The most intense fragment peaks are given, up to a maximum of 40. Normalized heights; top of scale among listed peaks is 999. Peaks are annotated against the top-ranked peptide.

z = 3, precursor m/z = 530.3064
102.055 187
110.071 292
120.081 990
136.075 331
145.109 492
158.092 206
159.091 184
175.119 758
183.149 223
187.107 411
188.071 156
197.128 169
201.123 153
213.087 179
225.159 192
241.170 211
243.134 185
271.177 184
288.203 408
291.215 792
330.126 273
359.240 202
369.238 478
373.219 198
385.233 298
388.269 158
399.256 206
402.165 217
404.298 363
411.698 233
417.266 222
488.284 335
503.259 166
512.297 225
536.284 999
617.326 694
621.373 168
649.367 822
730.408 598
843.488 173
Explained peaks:
ion	m/z
b_3	536.28
b_4	649.37
y_1	175.12
y_5	617.33
y_6	730.41
intact tag	145.11
y_2	288.20
y_4	488.28
immonium Y	136.08
y_1-NH3	158.09
y_3	359.24
b_2	373.22
immonium E	102.06
internal LE	243.13
y_2-NH3	271.18
y_7	843.49
a_4	621.37
Leading candidate: [+144.1021]-VEYIPLLEEALR
Est. probability: 99%
Mods: an iTRAQ 4-plex tag on the N-terminus
Molecular formula: C71[13C]3H121N16[15N]O21
Monoisotopic mass: 1587.8994 Da
Precursor error: -1.3 ppm
Share of listed intensity explained: 51%
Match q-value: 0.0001
From protein: Acyl-CoA synthetase short-chain family member 3, mitochondrial (Acss3, Q14DH7)
Residues the ladder does not order: V1-E2

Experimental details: The sample was sourced from Mus musculus. Experimental condition: material: sperm; itraq mix: Cmtm4 knockout and wild type. Proteolysis was carried out with trypsin. The instrument in this experiment was Q Exactive.